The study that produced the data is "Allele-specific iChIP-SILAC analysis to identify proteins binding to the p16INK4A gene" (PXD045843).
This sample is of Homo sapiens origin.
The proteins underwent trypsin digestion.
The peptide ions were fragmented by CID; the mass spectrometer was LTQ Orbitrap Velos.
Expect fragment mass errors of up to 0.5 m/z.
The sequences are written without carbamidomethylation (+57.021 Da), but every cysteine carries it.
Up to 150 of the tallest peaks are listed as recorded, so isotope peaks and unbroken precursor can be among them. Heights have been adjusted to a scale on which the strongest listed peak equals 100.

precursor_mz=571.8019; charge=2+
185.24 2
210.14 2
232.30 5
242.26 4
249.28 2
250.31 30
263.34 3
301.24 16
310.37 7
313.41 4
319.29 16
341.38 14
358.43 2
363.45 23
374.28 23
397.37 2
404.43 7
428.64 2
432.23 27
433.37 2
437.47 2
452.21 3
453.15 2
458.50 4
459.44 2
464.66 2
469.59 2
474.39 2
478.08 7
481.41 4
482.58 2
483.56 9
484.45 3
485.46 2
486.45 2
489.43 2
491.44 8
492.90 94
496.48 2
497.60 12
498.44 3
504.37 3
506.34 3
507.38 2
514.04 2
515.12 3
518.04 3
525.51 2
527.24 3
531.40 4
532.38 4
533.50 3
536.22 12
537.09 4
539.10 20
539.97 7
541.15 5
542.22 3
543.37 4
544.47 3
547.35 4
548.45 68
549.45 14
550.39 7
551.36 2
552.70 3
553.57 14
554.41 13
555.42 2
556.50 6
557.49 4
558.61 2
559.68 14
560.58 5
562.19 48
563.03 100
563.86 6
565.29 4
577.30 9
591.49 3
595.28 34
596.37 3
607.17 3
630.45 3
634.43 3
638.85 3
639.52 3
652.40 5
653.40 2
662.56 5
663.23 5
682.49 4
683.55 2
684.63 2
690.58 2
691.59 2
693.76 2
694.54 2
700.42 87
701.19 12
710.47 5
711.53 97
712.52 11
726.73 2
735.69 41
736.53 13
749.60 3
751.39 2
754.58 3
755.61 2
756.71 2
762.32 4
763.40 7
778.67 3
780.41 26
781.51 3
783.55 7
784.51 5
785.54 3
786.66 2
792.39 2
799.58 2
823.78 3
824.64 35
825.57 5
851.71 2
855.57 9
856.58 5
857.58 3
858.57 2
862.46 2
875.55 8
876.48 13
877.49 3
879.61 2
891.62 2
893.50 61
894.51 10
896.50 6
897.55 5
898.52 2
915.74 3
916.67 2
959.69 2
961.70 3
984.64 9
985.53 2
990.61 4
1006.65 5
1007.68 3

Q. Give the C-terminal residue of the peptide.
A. K = lysine.

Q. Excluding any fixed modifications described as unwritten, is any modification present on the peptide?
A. Yes; a heavy SILAC label on K10.

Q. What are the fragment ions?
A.
y2 +PK(+6) 250.31
y3 +L 363.45
y4 +Q 491.44
y5 +G 548.45
y6 +Y 711.53
y7 +L 824.64
y8 +C 984.64
y8++ 492.90
b3 +ASC 319.29
b4 +L 432.23
b5 +Y 595.28
b6 +G 652.40
b7 +Q 780.41
b8 +L 893.50
b9 +P 990.61
y2-H2O 232.30
y4-NH3 474.39
y5-NH3 531.40
b3-H2O 301.24
b5-H2O 577.30
b7-NH3 763.40
b8-H2O 875.55
b8-NH3 876.48
precursor-H2O++ 563.03
b4 isotope 433.37
y5 isotope 549.45
b5 isotope 596.37
b6 isotope 653.40
y6 isotope 712.52
b7 isotope 781.51
y7 isotope 825.57
b8-NH3 isotope 877.49
b8 isotope 894.51
y8 isotope 985.53

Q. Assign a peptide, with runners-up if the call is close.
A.
  ASCLYGQLPK(+6) (secure)

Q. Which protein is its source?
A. Glutathione S-transferase P (GSTP1, P09211), residues 46 to 55.

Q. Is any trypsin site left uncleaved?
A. The peptide contains none.

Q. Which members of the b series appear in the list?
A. b3, b4, b5, b6, b7, b8 and b9.